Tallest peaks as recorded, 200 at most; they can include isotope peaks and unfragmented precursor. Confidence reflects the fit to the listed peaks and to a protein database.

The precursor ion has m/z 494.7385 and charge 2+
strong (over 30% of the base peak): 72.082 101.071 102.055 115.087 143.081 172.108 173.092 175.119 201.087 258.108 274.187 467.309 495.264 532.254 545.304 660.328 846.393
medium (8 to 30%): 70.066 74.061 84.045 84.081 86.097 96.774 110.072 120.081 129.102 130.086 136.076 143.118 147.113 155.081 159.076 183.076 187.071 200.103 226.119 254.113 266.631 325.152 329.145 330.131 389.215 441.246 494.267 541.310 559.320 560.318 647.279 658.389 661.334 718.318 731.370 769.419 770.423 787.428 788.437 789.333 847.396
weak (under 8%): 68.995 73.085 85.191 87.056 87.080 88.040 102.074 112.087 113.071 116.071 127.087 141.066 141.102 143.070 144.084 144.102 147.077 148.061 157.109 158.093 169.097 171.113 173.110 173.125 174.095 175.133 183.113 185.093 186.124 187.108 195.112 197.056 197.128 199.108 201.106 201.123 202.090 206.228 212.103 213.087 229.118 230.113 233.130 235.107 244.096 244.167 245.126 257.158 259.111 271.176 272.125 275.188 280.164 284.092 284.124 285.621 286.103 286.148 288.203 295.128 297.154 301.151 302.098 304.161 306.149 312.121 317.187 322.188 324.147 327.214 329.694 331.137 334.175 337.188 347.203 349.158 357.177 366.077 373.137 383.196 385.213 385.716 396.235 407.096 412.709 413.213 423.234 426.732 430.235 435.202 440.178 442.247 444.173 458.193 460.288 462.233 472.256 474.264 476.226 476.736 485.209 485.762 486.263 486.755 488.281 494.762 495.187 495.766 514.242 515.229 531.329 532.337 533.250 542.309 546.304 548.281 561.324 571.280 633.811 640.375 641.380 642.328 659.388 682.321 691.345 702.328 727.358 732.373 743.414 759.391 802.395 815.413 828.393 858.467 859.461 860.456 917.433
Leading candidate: AADAN(+0.98)GVDVR (99%)
PTMs: deamidation on N5; Calculated mass: 987.4621 Da; Error: +0.3 ppm; Matched intensity: 31%; Measured neutral mass: 987.462 Da; Order taken from the database: none
Identified fragments:
72.08  Imm-V
73.09  Imm-V iso1
88.04  Imm-D
112.09  Imm-R-NH3
115.09  a2
143.08  b2
144.08  b2 iso1
157.11  y1-H2O
158.09  y1-NH3
175.12  y1
230.11  a3
257.16  y2-NH3
258.11  b3
259.11  b3 iso1
272.13  N(+0.98)GV internal
274.19  y2
275.19  y2 iso1
301.15  a4
302.10  DAN(+0.98) internal
329.15  b4
373.14  ADAN(+0.98) internal
389.22  y3
444.17  b5
488.28  y4
545.30  y5
546.30  y5 iso1
660.33  y6
661.33  y6 iso1
731.37  y7
732.37  y7 iso1
846.39  y8
847.40  y8 iso1
917.43  y9

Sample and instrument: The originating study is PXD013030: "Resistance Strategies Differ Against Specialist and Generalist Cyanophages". Sample conditions: organism: Synechococcus; treatment: cyanophage infection. The peptides result from digestion with trypsin. Which instrument and fragmentation? Q Exactive and HCD.